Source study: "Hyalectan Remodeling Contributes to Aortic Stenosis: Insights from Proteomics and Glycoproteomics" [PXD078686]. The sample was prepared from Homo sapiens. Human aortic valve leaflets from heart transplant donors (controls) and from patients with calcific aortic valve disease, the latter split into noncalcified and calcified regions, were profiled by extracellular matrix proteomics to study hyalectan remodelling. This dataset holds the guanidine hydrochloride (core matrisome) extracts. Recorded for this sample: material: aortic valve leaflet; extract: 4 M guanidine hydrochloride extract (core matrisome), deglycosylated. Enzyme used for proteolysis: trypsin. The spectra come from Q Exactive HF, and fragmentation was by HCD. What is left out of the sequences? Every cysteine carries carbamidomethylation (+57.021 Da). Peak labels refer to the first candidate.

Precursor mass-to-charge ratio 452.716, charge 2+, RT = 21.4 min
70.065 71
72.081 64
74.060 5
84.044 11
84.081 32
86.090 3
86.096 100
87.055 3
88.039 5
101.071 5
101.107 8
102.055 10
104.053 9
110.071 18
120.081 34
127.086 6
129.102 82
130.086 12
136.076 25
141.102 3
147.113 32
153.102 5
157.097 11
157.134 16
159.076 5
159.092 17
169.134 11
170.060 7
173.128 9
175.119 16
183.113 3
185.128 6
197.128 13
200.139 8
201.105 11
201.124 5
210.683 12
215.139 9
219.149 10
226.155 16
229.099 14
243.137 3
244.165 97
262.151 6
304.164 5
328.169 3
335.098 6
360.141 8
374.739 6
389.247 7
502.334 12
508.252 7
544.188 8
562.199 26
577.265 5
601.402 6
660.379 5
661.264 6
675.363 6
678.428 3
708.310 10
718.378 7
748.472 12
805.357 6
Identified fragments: y2+ 244.165; y1-H2O+ 129.102; imm P 70.065; imm V 72.081; imm K-NH3 84.081; y1+ 147.113; int PMMSD 562.199; y2-H2O+ 226.155; b2+ 197.128; y1-NH3+ 130.086; a2+ 169.134; y6+ 708.310; imm M 104.053; int PMM 360.141; imm K 101.107; b6+ 661.264; y7+ 805.357; y5+ 577.265; imm D 88.039; b3+ 328.169
First choice: VPMMSDPK
Assignment confidence: very strong
Molecular formula: C38H65N9O12S2
Matched intensity: 52%
Bonds covered: 5 of 7
Protein match: Pigment epithelium-derived factor (SERPINF1, P36955)
Protein positions: 241-248
Protein's organism: Homo sapiens
Order not shown by the fragments: M4-D6